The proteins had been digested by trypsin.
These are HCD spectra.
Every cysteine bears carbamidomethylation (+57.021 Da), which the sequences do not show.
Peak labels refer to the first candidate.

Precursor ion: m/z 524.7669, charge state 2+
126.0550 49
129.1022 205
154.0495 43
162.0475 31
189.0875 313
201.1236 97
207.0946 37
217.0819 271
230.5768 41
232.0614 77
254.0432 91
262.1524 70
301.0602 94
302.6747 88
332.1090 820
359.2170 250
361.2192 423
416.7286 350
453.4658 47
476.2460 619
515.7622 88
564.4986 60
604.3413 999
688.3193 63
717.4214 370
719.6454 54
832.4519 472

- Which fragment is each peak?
  y2 +SR 262.15
y3 +V 361.22
y4 +N(deam) 476.25
y5 +K 604.34
y5(2+) 302.67
y6 +I 717.42
y6(2+) 359.22
y7 +D 832.45
y7(2+) 416.73
b2 +SE 217.08
b3 +D 332.11
b6 +IKN(deam) 688.32
a2 189.09
precursor-H2O(2+) 515.76

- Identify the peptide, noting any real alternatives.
  SEDIKN(deam)VSR - 0.99

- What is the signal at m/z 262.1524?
  It is y2 at m/z 262.1524: the last 2 residues (SR), charge 1+.

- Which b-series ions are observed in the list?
  b2, b3 and b6.